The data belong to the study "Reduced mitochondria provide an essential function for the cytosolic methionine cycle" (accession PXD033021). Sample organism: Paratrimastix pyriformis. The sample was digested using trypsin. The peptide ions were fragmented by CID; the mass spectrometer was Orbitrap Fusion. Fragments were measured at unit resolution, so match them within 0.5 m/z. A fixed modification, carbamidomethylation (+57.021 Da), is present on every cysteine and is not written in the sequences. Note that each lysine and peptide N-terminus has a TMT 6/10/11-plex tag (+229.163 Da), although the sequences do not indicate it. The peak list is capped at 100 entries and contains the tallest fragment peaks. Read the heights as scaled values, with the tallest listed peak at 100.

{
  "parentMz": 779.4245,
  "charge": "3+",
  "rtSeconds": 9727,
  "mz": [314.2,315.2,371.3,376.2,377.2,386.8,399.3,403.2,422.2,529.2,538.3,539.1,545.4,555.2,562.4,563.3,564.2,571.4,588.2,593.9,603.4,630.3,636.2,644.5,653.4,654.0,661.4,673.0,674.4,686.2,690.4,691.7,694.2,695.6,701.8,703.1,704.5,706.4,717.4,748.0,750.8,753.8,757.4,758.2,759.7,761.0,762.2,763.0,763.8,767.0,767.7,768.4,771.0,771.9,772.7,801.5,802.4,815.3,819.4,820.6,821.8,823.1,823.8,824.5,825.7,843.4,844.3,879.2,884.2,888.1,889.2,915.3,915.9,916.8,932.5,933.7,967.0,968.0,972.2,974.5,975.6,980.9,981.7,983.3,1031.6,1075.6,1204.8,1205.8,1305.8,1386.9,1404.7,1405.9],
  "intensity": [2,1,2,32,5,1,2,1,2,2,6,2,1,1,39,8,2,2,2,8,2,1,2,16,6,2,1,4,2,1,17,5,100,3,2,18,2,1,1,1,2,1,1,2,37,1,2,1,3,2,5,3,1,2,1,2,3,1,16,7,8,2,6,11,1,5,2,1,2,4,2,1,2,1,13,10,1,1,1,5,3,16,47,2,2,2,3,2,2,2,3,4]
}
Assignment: TQEIAAMTETVLEQWK - firm, 99%
Intensity explained: 65%; Bonds covered: 9 of 15; Protein: Transcription elongation factor S-II (PAPYR_1271, A0ABQ8UU87); Protein positions: 61-76; Precursor neutral mass: 2335.252 Da; Stretches of unproven order: T1-A6, E9-T10
Identified fragments:
b11-H2O^2+: 694.2
y2: 562.4
b12^2+: 759.7
y1: 376.2
b11^2+: 703.1
y3: 690.4
b15^2+: 980.9
y4: 819.4
b10-H2O^2+: 644.5
y5: 932.5
y2 iso1: 563.3
b9-H2O^2+: 593.9
y4 iso1: 820.6
b10^2+: 653.4
b8^2+: 538.3
b7: 974.5
y1 iso1: 377.2
b6: 843.4
b14^2+: 888.1
b11: 1404.7
b7 iso1: 975.6
y4-NH3: 802.4
b8: 1075.6
b6 iso1: 844.3